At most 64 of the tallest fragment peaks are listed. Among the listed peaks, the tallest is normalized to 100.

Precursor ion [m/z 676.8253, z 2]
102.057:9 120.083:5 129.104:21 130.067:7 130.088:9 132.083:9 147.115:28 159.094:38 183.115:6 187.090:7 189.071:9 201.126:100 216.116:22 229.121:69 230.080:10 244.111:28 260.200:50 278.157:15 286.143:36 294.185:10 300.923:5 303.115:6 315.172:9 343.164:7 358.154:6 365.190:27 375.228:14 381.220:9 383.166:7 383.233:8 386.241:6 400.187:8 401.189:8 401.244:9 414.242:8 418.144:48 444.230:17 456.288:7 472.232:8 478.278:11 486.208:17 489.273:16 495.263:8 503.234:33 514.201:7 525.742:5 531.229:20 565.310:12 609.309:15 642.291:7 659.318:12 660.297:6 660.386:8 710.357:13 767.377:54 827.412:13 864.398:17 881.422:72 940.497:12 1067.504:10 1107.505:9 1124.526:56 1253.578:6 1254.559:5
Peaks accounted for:
- 147.115: y1 +K
- 294.185: y2 +F
- 381.220: y3 +S
- 495.263: y4 +N
- 609.309: y5 +N
- 710.357: y6 +T
- 767.377: y7 +G
- 881.422: y8 +N
- 1067.504: y9 +W
- 1124.526: y10 +G
- 1253.578: y11 +E
- 229.121: b2 +VE
- 286.143: b3 +G
- 129.104: y1-18
- 130.088: y1-17
- 864.398: y8-17
- 525.742: y9-17^2
- 1107.505: y10-17
- 201.126: a2
- 216.116: int. GW-28
- 244.111: int. GW
- 358.154: int. GWN
- 102.057: imm. E
- 120.083: imm. F
- 159.094: imm. W
Suggested sequence: VEGWNGTNNSFK (confident, 99%)
Mods: none | Chemical formula: C59H85N17O20 | Calculated mass: 1351.6157 Da | Share of listed intensity explained: 57% | Cleavages seen: 11 of 11 | Precursor neutral mass: 1351.636 Da | Order taken from the database: none

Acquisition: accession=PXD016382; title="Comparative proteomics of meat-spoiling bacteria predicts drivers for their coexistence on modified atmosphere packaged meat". Experimental condition: material: bacterial cells; medium: meat simulation medium; time: exponential growth phase. enzyme=trypsin. MS/MS on Q Exactive HF-X, fragmentation by HCD.